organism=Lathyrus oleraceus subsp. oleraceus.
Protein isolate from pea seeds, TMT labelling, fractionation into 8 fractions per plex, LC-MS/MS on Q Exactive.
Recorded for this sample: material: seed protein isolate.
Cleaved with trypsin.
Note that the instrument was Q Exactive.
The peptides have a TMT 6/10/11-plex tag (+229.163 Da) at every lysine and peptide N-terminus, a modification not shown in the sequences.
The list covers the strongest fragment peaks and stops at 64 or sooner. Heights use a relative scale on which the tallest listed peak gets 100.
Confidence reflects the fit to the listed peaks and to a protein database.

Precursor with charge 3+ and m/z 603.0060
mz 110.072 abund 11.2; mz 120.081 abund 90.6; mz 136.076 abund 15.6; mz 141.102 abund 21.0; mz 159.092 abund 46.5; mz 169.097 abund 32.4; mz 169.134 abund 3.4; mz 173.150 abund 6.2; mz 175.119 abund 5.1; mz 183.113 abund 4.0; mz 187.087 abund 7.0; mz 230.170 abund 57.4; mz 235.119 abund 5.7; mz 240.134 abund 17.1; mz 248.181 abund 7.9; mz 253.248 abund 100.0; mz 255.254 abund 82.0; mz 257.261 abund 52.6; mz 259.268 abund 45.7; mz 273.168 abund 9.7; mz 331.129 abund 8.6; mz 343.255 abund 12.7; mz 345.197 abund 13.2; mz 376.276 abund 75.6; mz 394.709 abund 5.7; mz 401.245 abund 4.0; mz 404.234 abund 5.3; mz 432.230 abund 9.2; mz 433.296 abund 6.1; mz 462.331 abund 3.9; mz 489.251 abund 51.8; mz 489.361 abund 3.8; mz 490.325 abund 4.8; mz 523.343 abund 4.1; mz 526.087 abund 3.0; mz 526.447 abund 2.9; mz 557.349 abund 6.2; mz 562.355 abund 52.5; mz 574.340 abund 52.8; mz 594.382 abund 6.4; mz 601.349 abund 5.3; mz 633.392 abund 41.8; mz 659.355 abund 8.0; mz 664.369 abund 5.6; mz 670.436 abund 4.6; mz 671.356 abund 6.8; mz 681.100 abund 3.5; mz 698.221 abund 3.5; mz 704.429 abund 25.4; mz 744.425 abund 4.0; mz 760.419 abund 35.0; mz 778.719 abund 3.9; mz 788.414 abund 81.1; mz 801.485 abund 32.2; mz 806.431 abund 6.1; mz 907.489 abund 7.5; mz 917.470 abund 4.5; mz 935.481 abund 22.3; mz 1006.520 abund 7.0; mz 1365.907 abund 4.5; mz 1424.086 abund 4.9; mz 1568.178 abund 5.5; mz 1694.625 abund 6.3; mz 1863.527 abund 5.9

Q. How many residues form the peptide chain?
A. Residue count: 12.

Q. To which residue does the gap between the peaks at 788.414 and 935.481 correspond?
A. Between the peaks lies a gap of 147.067, matching phenylalanine (F), for which the residue mass is 147.068.

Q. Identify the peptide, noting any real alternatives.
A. DSGLWFAPAAWK (99%)

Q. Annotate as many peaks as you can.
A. 120.081 is imm F; 141.102 is AP-CO internal; 159.092 is imm W; 169.097 is AP internal; 230.170 is tag ion; 240.134 is APA internal; 273.168 is y_2-NH3^2+; 345.197 is b_1; 376.276 is y_1; 401.245 is y_5^2+; 404.234 is a_2; 432.230 is b_2; 489.251 is b_3; 562.355 is y_2; 633.392 is y_3; 704.429 is y_4; 760.419 is a_5; 788.414 is b_5; 801.485 is y_5; 907.489 is a_6; 917.470 is b_6-H2O; 935.481 is b_6; 1006.520 is b_7

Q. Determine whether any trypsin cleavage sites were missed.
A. None.